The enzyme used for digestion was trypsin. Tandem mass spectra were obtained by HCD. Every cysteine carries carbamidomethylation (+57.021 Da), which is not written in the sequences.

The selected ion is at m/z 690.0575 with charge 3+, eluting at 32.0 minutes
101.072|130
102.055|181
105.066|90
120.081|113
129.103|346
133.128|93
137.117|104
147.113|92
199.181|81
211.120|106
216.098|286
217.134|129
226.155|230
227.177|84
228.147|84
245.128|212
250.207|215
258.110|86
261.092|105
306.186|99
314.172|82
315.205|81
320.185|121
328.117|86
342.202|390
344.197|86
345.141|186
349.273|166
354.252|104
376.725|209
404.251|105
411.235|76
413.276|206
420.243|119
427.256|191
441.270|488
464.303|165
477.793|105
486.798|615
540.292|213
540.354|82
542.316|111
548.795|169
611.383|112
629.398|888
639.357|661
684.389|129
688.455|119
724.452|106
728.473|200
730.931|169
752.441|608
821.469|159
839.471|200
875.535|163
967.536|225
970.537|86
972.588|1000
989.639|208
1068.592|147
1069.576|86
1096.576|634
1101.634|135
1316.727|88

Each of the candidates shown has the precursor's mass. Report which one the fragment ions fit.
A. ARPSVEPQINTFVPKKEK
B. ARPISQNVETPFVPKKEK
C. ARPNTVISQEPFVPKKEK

Option C: ARPNTVISQEPFVPKKEK. Matched b and y ions per candidate: 7 for A, 11 for B and 21 for C.

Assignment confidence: confident
Labelled peaks: y1 (147.11), y3 (404.25), y5 (629.40), y5^2 (315.21), y6 (728.47), y7 (875.54), y8 (972.59), y8^2 (486.80), y9 (1101.63), y11 (1316.73), b2 (228.15), b5 (540.29), b6 (639.36), b6^2 (320.19), b7 (752.44), b7^2 (376.73), b8 (839.47), b8^2 (420.24), b9 (967.54), b10 (1096.58), b10^2 (548.80), y1-H2O (129.10), y5-H2O (611.38), y8-H2O^2 (477.79), y9-H2O^2 (542.32), b2-NH3 (211.12), b8-H2O (821.47), b8-H2O^2 (411.24), a7 (724.45), prec-NH3^3 (684.39), int. NT (216.10), int. PF-CO (217.13), int. PK (226.16), int. PF (245.13), int. QE (258.11), int. PFV (344.20), int. SQE (345.14), int. PKK (354.25), Imm-Q (101.07), Imm-E (102.06), Imm-F (120.08)